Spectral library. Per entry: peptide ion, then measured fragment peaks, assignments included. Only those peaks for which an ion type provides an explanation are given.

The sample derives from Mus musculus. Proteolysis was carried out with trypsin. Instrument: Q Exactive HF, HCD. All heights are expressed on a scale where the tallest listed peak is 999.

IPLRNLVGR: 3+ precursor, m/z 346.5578
'158.093': 34 [y1-NH3], '175.119': 62 [y1],
'183.149': 45 [a2], '232.141': 46 [y2],
'308.863': 201 [y8+++], '331.210': 40 [y3],
'357.722': 32 [y6++], '414.264': 271 [y7++],
'454.277': 88 [y8-NH3++], '462.791': 999 [y8++],
'558.337': 38 [y5], '697.412': 16 [y6-NH3],
'810.497': 30 [y7-NH3]
How sure: 99%

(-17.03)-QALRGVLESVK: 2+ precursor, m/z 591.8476
'101.071': 130 [imm. Q], '102.056': 219 [imm. E],
'129.103': 726 [y1-H2O], '130.086': 514 [y1-NH3],
'147.113': 999 [y1], '246.182': 165 [y2],
'333.214': 231 [y3], '608.354': 235 [b6],
'721.440': 185 [b7], '850.480': 408 [b8],
'919.502': 205 [b9-H2O], '937.512': 507 [b9],
'1008.588': 378 [a10], '1036.579': 318 [b10]
How sure: 99%